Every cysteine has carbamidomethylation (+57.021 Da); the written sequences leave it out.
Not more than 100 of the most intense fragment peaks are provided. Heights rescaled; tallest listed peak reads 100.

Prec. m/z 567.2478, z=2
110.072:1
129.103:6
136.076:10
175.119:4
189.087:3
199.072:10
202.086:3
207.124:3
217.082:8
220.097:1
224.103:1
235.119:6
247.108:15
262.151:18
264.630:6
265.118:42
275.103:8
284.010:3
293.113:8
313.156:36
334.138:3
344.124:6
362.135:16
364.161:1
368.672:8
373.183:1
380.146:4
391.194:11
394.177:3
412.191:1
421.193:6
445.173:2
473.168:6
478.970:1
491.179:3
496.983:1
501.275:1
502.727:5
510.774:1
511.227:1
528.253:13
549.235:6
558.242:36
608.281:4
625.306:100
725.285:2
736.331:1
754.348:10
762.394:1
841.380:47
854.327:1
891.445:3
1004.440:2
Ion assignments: y5 (625.306), y7 (841.380), a2 (265.118), y5++ (313.156), parent-H2O++ (558.242), y2 (262.151), b3-H2O (362.135), y4 (528.253), y3 (391.194), int SE-H2O (199.072), immonium Y (136.076), y6 (754.348), b2-H2O (275.103), int SE (217.082), y6-H2O++ (368.672), b2 (293.113), int PH (235.119), y4++ (264.630), y7++ (421.193), y8++ (502.727), y5-NH3 (608.281), y1 (175.119), b3 (380.146), b4-H2O (491.179), int PH-CO (207.124), int SE-CO (189.087), y8 (1004.440), b6-H2O (725.285), int EPH (364.161), y6-H2O (736.331), y7-H2O++ (412.191), immonium H (110.072), y4-NH3 (511.227), y3-H2O (373.183), b7-H2O (854.327)
Candidate peptides:
* EYSEPHESR (prob. 99%)
Modified residues: none
Chemical formula: C47H68N14O19
Precursor error: +2.2 ppm
Matched intensity: 87%
Bond coverage: 8 of 8
Taxon: Homo sapiens
Order taken from the database: none

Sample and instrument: The biological material was derived from Homo sapiens. Fragmentation method: HCD.